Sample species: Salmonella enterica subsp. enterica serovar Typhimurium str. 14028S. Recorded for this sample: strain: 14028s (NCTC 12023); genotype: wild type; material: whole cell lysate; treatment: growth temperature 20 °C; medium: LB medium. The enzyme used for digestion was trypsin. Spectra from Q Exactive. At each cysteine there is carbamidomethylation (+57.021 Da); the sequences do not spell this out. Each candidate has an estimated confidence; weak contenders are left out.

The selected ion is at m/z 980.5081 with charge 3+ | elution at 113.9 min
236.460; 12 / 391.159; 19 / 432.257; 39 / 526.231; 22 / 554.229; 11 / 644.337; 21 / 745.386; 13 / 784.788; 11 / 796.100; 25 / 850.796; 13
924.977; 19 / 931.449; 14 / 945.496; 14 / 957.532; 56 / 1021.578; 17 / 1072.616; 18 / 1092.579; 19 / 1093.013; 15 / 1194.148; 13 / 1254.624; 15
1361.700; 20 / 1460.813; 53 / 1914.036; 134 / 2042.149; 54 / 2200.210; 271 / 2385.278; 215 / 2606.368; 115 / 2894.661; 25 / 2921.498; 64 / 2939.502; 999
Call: AFDGYWGTKPQIDRLVFSITPDASVR
Posterior probability: 0.90
Competing matches: none
Modifications: none
Molecular formula: C135H203N35O39
Calculated mass: 2938.4977 Da
Matched intensity: 80%
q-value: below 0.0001
Precursor neutral mass: 2938.502 Da
Order not fixed by the main ion series: A1-D3, G7-T8, P10-D13, R14-V16, S18-I19, P21-D22, A23-R26
Labelled peaks:
- 391.159: b4
- 432.257: y4
- 526.231: a5
- 554.229: b5
- 644.337: y6
- 745.386: y7
- 945.496: y9
- 957.532: y17++
- 1021.578: y18++
- 1092.579: y10
- 1254.624: b22++
- 1460.813: y13
- 1914.036: y17
- 2042.149: y18
- 2200.210: y20
- 2606.368: y23
- 2939.502: precursor